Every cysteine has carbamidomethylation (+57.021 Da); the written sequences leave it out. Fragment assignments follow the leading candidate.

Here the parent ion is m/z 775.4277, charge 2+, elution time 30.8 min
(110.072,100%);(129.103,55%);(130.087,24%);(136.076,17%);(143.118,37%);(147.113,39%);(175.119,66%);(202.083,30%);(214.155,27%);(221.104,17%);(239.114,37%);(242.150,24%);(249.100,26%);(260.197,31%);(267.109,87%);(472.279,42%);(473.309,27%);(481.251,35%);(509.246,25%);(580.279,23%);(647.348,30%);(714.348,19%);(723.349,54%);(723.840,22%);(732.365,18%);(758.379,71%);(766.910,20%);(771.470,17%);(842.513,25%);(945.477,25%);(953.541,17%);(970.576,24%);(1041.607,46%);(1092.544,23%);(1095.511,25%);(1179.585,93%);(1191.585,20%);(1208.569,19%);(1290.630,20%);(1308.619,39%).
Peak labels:
147.113  y1+
260.197  y2+
473.309  y5+
771.470  y9+
842.513  y10+
970.576  y11+
1041.607  y12+
202.083  b2+
509.246  b5+
580.279  b6+
1191.585  b14+
129.103  y1-H2O+
130.087  y1-NH3+
953.541  y11-NH3+
481.251  a5+
766.910  precursor-NH3++
110.072  H immonium
Best hit: SNIGHAQAAAGVGGVIK, almost certain, 99%
Precursor error: +2.3 ppm; Share of listed intensity explained: 40%; Cleavages seen: 9 of 16; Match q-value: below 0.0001

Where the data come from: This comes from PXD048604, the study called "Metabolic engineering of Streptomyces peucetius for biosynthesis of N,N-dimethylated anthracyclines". Organism(s): Streptomyces peucetius subsp. caesius. The sample was digested using trypsin. Instrument and fragmentation method: Q Exactive HF, HCD.